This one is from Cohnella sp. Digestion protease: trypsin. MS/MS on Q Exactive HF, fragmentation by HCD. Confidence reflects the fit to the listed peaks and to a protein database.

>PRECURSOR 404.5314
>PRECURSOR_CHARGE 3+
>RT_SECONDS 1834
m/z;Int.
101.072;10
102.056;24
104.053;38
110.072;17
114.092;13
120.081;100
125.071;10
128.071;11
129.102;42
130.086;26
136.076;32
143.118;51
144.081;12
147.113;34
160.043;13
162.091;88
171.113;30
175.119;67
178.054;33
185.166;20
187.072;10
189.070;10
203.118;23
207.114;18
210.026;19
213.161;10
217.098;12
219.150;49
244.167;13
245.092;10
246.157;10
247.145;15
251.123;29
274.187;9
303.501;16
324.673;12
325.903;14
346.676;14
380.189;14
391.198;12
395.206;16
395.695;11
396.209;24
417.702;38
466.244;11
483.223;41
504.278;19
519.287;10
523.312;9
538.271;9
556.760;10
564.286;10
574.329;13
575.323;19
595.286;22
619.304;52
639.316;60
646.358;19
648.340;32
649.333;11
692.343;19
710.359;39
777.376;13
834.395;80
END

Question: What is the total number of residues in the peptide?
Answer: 10 residues long.

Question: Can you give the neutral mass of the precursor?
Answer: 1210.572 Da [(m/z − 1.00728) × 3].

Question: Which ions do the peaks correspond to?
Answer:
ion	m/z
y1	175.119
y4	519.287
y5	648.340
y5++	324.673
y6	777.376
y7	834.395
y7++	417.702
y8++	483.223
y9++	556.760
b2	247.145
y6-H2O++	380.189
a2	219.150
imm. E	102.056
imm. M	104.053
imm. F	120.081

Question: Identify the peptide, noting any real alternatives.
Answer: VFMGEEDTKR (prob. 0.99)

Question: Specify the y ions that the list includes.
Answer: y1, y4, y5, y6, y7, y8 and y9.

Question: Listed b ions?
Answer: b2.